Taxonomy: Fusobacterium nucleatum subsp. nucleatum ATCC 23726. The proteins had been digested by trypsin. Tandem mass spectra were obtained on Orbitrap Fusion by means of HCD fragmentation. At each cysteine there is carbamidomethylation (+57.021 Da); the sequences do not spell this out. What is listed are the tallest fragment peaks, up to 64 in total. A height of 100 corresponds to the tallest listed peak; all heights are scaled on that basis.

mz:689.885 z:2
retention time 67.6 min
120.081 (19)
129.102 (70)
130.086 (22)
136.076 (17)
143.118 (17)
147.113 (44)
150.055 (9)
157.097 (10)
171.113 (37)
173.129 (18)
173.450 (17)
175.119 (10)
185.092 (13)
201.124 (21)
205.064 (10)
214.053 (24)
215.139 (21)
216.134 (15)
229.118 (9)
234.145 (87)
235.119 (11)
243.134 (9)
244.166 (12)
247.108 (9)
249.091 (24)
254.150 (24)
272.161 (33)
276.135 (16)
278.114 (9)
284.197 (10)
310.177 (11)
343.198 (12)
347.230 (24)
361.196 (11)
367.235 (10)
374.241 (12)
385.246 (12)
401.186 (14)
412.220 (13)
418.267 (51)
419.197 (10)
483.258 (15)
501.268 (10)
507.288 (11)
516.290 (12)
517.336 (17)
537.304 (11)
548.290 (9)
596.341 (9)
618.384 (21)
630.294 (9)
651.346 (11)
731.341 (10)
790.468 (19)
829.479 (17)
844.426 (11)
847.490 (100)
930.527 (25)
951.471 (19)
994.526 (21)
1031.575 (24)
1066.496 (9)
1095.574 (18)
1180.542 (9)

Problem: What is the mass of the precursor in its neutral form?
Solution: In daltons, 1377.755, from (m/z − 1.00728) × 2.

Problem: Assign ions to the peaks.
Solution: 847.49: y_9; 234.15: y_2; 129.10: y_1-H2O; 418.27: y_4; 147.11: y_1; 171.11: b_2; 272.16: internal-GIT; 930.53: y_10-CH4SO; 347.23: y_3; 249.09: internal-TM(+15.99); 1031.58: y_11-CH4SO; 254.15: internal-GIT-H2O; 130.09: y_1-NH3; 618.38: y_6; 215.14: internal-IT; 994.53: y_10; 790.47: y_8; 1095.57: y_11; 517.34: y_5; 143.12: a_2; 829.48: y_9-H2O; 216.13: y_2-H2O; 385.25: b_4; 516.29: y_11-CH4SO++; 343.20: internal-ATVA; 844.43: b_9-H2O; 367.24: b_4-H2O; 419.20: internal-GITM(+15.99); 205.06: internal-M(+15.99)G; 284.20: b_3; 548.29: y_11++

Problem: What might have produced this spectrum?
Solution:
- IGITM(+15.99)GTATVAISK, probability 0.99
Likely co-fragmented peptide: VTNDGGWNYNIK, 2+, precursor 690.83. Ions: 201.12: b_2; 374.24: y_3; 537.30: y_4; 651.35: y_5; 951.47: y_8; 1066.50: y_9; 1180.54: y_10